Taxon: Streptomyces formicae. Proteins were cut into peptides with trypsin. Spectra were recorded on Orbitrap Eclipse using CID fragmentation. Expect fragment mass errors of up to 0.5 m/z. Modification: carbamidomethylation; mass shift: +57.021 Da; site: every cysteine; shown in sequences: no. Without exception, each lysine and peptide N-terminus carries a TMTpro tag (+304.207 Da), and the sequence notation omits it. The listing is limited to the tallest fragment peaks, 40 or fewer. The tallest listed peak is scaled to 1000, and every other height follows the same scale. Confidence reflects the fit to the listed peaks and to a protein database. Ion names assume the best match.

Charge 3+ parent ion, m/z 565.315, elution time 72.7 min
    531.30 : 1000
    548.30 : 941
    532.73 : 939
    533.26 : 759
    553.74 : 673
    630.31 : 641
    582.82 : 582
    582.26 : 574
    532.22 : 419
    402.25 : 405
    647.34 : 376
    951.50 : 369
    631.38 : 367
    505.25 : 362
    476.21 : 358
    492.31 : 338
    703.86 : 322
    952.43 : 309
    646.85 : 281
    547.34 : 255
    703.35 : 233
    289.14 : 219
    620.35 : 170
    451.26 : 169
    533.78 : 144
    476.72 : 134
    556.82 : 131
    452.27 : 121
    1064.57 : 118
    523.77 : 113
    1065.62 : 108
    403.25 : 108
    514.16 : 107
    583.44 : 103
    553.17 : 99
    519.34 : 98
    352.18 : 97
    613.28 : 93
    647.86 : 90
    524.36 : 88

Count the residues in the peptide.
The peptide has 12 residues.

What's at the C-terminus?
Arginine (R)

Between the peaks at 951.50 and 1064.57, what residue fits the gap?
The step is 113.07; leucine or isoleucine (L/I) has residue mass 113.08 and matches it.

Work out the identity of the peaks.
y(2) = 289.14, y(3) = 402.25, y(3) 13C = 403.25, b(6)^2 = 476.21, y(4)-NH3 = 514.16, b(2) = 519.34, b(7)-H2O^2 = 523.77, y(4) = 531.30, y(4) 13C = 532.22, b(7)^2 = 532.73, b(8)^2 = 582.82, y(5)-NH3 = 613.28, b(3) = 620.35, y(5) = 630.31, b(9)^2 = 647.34, b(10)^2 = 703.86, b(6) = 951.50, b(7) = 1064.57

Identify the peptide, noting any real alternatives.
TLTTDDLVELNR - very high

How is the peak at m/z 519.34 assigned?
The ion at m/z 519.34 is b(2), corresponding to the first 2 residues (TL), charge 1+.

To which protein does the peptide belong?
L-proline glycine betaine binding ABC transporter protein ProX (KY5_4464, A0A291QCY5), residues 279 to 290.